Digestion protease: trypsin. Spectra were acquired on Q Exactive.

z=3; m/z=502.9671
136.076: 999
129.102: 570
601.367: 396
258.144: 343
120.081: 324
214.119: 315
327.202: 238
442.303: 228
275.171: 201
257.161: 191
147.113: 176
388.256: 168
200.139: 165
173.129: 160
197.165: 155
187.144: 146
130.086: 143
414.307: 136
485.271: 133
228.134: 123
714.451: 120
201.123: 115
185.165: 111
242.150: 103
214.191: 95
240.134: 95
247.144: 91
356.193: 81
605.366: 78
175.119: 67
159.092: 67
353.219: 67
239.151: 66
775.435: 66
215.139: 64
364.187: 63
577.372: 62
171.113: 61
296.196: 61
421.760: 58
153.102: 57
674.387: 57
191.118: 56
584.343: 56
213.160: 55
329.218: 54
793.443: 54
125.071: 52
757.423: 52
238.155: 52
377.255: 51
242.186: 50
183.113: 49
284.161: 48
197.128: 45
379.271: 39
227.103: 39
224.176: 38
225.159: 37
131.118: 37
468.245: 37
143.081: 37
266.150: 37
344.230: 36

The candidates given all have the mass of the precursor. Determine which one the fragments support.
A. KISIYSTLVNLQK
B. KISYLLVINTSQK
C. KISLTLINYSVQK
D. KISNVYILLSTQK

A; KISIYSTLVNLQK. Count of matched b and y ions: 10 for A, 5 for B, 5 for C and 4 for D.

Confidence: confident
Interpreted peaks:
Imm-Y 136.076
y(1)-H2O 129.102
y(5) 601.367
y(2)-NH3 258.144
int. VN 214.119
int. LVN 327.202
b(4) 442.303
y(2) 275.171
y(2)-H2O 257.161
y(1) 147.113
y(3) 388.256
int. NL-CO 200.139
int. IS-CO 173.129
int. TL-CO 187.144
y(1)-NH3 130.086
a(4) 414.307
y(4)-NH3 485.271
int. NL 228.134
y(6) 714.451
int. IS 201.123
int. LV-CO 185.165
int. LQ 242.150
a(2) 214.191
int. NLQ 356.193
b(5) 605.366
b(7)-H2O 775.435
int. TL 215.139
int. SIY 364.187
a(5) 577.372
b(6)-H2O 674.387
y(5)-NH3 584.343
int. LV 213.160
b(3) 329.218
b(7) 793.443
b(2) 242.186
int. IS-H2O 183.113
int. TL-H2O 197.128
b(2)-H2O 224.176
b(2)-NH3 225.159